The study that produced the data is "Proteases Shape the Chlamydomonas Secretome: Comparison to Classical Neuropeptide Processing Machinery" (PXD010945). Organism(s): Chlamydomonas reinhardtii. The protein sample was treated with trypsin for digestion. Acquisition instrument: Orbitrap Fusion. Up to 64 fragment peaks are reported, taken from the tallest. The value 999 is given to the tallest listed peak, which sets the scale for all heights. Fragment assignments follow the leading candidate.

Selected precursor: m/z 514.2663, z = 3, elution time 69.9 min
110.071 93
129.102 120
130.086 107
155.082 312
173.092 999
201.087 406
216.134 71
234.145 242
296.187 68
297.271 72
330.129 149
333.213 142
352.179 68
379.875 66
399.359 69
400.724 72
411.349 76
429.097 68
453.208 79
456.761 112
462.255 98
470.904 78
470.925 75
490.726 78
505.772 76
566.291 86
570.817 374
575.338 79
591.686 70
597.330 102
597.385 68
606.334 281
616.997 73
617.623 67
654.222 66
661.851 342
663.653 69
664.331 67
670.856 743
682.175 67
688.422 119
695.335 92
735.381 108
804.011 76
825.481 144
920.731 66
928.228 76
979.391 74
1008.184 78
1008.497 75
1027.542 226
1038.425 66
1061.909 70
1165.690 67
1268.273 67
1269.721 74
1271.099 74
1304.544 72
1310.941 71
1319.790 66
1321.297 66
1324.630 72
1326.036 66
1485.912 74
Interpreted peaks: 234.145 [y2] | 333.213 [y3] | 462.255 [y4] | 575.338 [y5] | 688.422 [y6] | 825.481 [y7] | 456.761 [y8^2] | 1027.542 [y9] | 570.817 [y10^2] | 606.334 [y11^2] | 670.856 [y12^2] | 735.381 [y13^2] | 201.087 [b2] | 330.129 [b3] | 129.102 [y1-H2O] | 130.086 [y1-NH3] | 216.134 [y2-H2O] | 597.330 [y11-H2O^2] | 661.851 [y12-H2O^2] | 173.092 [a2] | 453.208 [int. IDSH] | 110.071 [Imm-H]
Best candidate: AEEAIDSHLLEVSK (99%)
Formula: C66H109N17O25
Explained intensity: 61%
Bond coverage: 12 of 13
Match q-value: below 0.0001
Protein match: Repressor of RNA polymerase III transcription (CHLRE_08g364250v5, A0A2K3DGS6)
Neutral mass: 1539.777 Da
Residues whose order the peaks leave open: S13-K14